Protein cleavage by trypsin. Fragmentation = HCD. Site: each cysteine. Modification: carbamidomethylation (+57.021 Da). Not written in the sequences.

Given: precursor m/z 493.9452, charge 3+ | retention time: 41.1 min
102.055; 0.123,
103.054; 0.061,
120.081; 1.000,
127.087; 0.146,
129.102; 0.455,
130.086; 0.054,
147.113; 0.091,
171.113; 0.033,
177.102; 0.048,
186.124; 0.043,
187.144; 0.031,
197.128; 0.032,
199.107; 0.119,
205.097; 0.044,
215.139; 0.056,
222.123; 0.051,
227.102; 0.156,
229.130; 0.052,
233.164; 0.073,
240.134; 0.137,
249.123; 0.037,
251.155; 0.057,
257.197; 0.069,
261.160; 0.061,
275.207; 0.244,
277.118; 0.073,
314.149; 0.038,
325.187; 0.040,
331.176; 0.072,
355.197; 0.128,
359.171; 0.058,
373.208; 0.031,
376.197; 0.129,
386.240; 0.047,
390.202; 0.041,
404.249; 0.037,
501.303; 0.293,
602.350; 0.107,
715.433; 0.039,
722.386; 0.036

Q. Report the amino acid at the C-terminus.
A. K, that is, lysine.

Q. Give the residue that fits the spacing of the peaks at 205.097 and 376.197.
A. The gap comes to 171.100. The residue that fits is lysine (K) with carbamylation, residue mass 171.101.

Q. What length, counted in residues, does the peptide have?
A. Peptide length = 12 residues.

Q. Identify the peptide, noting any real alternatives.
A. FGK[+43.0058]LFEITPEKK [0.85]; else another sequence or form [0.15]

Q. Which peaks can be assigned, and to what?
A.
mz,ion
120.081,imm(F)
129.102,y1-H2O
501.303,y4
275.207,y2
227.102,int PE
376.197,b3
355.197,int PEK
102.055,imm(E)
199.107,int TP
602.350,y5
147.113,y1
277.118,int FE
233.164,int LF-CO
257.197,y2-H2O
261.160,int LF
359.171,b3-NH3
251.155,y4++
215.139,int IT
130.086,y1-NH3
229.130,int GK[+43.0058]
177.102,a2
386.240,y3-H2O
205.097,b2
390.202,int LFE
715.433,y6
249.123,int FE-CO
404.249,y3
171.113,int TP-CO
197.128,int IT-H2O
187.144,int IT-CO

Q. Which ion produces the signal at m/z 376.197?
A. For m/z 376.197, the assignment is b3: the first 3 residues (FGK), charge 1+.

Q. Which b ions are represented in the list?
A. b2 and b3.

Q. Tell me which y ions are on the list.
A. y1, y2, y3, y4, y5 and y6.